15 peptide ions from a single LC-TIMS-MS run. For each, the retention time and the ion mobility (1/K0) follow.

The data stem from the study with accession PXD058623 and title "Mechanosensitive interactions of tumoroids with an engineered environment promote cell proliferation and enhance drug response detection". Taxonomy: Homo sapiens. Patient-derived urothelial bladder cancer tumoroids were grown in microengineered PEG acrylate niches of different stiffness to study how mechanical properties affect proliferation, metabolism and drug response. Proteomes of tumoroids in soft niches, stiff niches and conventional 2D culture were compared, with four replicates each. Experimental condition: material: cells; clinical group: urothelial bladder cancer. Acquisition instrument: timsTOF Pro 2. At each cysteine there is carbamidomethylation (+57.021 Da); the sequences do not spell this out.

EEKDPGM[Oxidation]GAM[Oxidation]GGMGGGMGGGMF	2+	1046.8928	28.7	1.143
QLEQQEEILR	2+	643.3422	19.1	0.914
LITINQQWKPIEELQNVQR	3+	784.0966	34.4	1.001
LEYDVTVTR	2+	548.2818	20.1	0.849
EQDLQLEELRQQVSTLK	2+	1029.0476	32.0	1.220
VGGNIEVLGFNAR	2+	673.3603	31.6	0.942
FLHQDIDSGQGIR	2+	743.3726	15.9	0.981
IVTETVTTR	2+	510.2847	11.5	0.806
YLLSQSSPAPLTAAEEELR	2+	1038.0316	35.7	1.183
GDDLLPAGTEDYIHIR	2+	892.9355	32.3	1.124
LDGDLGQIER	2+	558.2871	19.8	0.851
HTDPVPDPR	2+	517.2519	8.4	0.792
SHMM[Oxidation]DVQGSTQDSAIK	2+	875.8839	9.6	1.052
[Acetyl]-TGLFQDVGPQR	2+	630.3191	10.3	0.890
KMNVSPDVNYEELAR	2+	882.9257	23.9	1.060